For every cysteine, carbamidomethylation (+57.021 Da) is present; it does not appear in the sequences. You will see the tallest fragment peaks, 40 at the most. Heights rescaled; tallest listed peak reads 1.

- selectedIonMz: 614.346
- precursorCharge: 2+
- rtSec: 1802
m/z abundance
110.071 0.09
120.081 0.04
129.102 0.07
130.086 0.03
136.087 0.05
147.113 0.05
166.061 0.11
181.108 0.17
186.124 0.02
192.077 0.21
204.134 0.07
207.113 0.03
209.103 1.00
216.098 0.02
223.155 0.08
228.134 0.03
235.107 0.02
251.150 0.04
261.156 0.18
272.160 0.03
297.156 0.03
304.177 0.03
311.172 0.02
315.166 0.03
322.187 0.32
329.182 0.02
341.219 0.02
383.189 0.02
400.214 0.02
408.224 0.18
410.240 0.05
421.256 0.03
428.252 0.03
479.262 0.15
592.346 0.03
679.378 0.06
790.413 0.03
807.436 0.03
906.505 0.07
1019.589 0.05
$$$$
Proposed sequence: AHIVQSIAFGGK
Match confidence: very high, 99%
Modified residues: none | Calculated mass: 1226.6772 Da | Matched intensity: 85% | Bonds covered: 10 of 11 | Neutral mass: 1226.677 Da
Assigned peaks:
imm H 110.071
imm F 120.081
y(1)-H2O 129.102
y(1)-NH3 130.086
y(1) 147.113
a(2) 181.108
y(2)-H2O 186.124
y(2) 204.134
b(2) 209.103
int(QS) 216.098
int(HI-CO) 223.155
int(VQ) 228.134
int(HI) 251.150
y(3) 261.156
int(SIA) 272.160
int(VQS-H2O) 297.156
b(3)-H2O 304.177
int(QSI-H2O) 311.172
int(VQS) 315.166
b(3) 322.187
int(QSI) 329.182
int(IVQ) 341.219
y(4) 408.224
b(4) 421.256
int(IVQS) 428.252
y(5) 479.262
y(6) 592.346
y(7) 679.378
y(8)-NH3 790.413
y(8) 807.436
y(9) 906.505
y(10) 1019.589

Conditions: Sample details: run type: standard. Precursors were fragmented using HCD. Sample: chemically synthesised peptides.